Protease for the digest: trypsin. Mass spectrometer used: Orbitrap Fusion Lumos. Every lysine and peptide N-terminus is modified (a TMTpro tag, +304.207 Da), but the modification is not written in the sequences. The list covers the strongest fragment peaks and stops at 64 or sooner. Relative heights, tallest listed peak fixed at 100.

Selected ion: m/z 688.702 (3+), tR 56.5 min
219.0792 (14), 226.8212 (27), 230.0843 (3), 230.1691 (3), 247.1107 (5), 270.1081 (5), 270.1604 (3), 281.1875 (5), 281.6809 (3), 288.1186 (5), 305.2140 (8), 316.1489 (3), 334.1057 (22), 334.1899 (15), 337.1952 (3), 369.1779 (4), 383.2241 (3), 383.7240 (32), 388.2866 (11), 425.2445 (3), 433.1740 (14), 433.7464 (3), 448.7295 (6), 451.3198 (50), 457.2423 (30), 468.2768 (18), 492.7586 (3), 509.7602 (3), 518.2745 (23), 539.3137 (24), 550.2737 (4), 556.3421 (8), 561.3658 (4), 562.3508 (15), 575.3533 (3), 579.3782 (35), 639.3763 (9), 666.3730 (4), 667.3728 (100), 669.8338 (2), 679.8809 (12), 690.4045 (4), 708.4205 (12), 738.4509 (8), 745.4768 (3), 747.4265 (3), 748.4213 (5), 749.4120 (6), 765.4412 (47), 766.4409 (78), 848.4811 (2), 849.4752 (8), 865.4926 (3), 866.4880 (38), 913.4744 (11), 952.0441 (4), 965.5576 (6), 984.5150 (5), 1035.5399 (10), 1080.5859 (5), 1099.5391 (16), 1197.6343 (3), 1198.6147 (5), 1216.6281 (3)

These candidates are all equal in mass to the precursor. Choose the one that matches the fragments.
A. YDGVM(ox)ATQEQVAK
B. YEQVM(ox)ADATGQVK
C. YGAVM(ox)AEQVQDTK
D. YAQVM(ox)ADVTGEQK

Option D: YAQVM(ox)ADVTGEQK. b and y ions matched: 2 for A, 2 for B, 3 for C and 17 for D.

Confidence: firm, 99%
Assignments: y1+ 451.32 | y2+ 579.38 | y3+ 708.42 | y4+ 765.44 | y4++ 383.22 | y5+ 866.49 | y5++ 433.75 | y6+ 965.56 | y7+ 1080.59 | b1+ 468.28 | b2+ 539.31 | b3+ 667.37 | b4+ 766.44 | b5+ 913.47 | b6+ 984.52 | b7+ 1099.54 | b8+ 1198.61 | y2-H2O+ 561.37 | y2-NH3+ 562.35 | y2-NH3++ 281.68 | y3-H2O+ 690.40 | y4-H2O+ 747.43 | y5-H2O+ 848.48 | b4-NH3+ 749.41 | b5-CH4SO+ 849.48 | b7-CH4SO+ 1035.54 | a3+ 639.38 | a4+ 738.45 | internal-M(ox)A 219.08 | internal-VM(ox) 247.11 | internal-TGE-H2O 270.11 | internal-TGE 288.12 | internal-DVT 316.15 | internal-M(ox)AD 334.11 | internal-VM(ox)AD 433.17 | intact tag 305.21